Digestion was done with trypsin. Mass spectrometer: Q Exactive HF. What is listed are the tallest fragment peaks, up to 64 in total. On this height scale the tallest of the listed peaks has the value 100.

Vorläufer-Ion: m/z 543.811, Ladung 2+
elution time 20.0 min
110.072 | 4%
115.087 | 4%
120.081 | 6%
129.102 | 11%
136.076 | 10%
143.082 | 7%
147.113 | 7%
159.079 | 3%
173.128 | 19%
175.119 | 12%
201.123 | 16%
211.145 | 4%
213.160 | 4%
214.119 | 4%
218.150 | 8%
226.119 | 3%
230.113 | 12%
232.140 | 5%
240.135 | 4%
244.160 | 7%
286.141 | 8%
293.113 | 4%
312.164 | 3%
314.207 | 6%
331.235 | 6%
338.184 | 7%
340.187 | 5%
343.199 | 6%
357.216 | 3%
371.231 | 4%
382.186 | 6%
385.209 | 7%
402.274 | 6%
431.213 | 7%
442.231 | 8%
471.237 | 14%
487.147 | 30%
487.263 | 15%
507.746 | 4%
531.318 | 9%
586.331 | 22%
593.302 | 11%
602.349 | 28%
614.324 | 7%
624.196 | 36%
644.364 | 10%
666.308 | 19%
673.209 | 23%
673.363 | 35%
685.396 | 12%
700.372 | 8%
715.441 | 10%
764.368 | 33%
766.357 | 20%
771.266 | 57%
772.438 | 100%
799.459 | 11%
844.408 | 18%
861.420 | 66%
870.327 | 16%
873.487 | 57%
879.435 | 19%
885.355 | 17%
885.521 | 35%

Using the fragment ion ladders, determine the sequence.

Neutral mass 1085.607 Da (precursor m/z 543.811, 2+).

y ions read from the C-terminal end; the starting point is water plus a proton (19.018):
y1 147.113: +128.095 = K
y2 218.150: +71.037 = A
y3 331.235: +113.085 = L/I
y4 402.274: +71.039 = A
y5 531.318: +129.044 = E
y6 602.349: +71.031 = A
y7 715.441: +113.092 = L/I
End of the y ladder to MH+: 371.17 = a gap of unknown composition

Reading the b ions from the N-terminus, with a proton (1.007) as the start:
b2 143.082: +142.075 = a mass that would fit A + A
b3 214.119: +71.037 = A

The complement of y 715.441 lies 158.06 from b 214.119: a gap that could be A + S, or G + T

The steps fix [142.075]A[158.06]LAEALAK, where a mass stands for residues that they leave open. I and L are not distinguished.

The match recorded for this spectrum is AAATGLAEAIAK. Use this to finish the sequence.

AA accounts for the 142.075 gap (calc. 142.074).
TG accounts for the 158.06 gap (calc. 158.069).
The peptide's calculated mass is 1085.608 Da.

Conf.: 0.99
Assigned peaks: 147.113 [y1] | 218.150 [y2] | 331.235 [y3] | 402.274 [y4] | 531.318 [y5] | 602.349 [y6] | 715.441 [y7] | 873.487 [y9] | 143.082 [b2] | 214.119 [b3] | 129.102 [y1-H2O] | 201.123 [y2-NH3] | 314.207 [y3-NH3] | 115.087 [a2]